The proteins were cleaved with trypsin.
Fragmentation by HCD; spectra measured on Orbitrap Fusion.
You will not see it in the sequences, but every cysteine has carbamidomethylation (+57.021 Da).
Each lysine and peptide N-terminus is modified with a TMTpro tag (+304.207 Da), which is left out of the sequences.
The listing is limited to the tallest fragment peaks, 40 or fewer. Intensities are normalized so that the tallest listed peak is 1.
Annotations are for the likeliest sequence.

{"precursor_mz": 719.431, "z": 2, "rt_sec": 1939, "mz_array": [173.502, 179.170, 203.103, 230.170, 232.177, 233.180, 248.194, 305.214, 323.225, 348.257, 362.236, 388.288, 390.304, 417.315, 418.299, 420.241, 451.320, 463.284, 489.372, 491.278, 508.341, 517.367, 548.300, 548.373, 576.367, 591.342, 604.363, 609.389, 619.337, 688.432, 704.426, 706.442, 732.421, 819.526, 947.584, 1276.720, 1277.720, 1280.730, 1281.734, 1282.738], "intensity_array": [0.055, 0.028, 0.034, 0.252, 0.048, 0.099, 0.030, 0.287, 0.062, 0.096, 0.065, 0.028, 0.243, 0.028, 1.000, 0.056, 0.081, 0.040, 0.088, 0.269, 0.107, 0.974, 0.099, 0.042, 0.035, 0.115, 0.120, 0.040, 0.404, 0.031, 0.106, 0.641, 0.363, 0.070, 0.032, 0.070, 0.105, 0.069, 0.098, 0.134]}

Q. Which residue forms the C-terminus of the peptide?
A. Lysine (K).

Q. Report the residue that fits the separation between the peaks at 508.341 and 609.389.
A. Measured gap 101.048 versus residue mass 101.048: a match to threonine (T).

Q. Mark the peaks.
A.
| m/z | ion |
|---|---|
| 706.442 | y4 |
| 619.337 | b4 |
| 732.421 | b5 |
| 305.214 | whole tag |
| 491.278 | b2 |
| 591.342 | a4 |
| 508.341 | y2 |
| 704.426 | a5 |
| 548.300 | b3 |
| 451.320 | y1 |
| 819.526 | y5 |
| 362.236 | b1 |
| 463.284 | a2 |
| 609.389 | y3 |
| 947.584 | y7 |
| 688.432 | y4-H2O |

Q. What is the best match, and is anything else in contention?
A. {"GEGALPTGK": "firm, 99%"}

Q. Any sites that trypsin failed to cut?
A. The peptide contains none.

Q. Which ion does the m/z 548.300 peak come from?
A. The annotation at m/z 548.300 is b3, which stands for the first 3 residues (GEG), charge 1+.

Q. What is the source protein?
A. Protein LYRIC (Mtdh, Q9Z1W6), residues 432 to 440.